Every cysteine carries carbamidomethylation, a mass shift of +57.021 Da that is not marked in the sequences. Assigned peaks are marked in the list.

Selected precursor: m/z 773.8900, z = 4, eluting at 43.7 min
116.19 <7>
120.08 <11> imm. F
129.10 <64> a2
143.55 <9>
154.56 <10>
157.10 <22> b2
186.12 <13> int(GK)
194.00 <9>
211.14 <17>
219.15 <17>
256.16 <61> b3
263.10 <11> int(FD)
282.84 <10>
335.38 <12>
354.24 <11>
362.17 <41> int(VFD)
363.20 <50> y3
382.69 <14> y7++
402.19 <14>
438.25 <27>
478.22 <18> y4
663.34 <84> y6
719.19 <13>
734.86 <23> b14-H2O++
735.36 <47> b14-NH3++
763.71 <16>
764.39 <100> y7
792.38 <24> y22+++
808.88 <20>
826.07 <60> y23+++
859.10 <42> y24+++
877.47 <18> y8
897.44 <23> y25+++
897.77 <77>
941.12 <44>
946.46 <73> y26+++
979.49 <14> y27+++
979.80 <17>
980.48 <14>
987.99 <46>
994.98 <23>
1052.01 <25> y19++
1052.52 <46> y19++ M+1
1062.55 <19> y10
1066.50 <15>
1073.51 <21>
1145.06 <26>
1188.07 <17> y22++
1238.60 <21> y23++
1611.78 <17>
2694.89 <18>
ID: GVVFDVTSGKEFYGRGAPYNALTGKDSTR (confidence 0.90)
Matched intensity: 65% | Backbone bonds with an ion: 13 of 28 | Source protein: Neudesin (NENF, Q9UMX5) | Location: 70-98 | Organism: Homo sapiens | Observed mass: 3091.531 Da | Order taken from the database: G1-V2, S8-K10, E11-Y19, N20-A21, G24-K25, S27-R29

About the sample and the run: Material from Homo sapiens was analysed. Proteins were proteolysed with trypsin. Fragmented using HCD.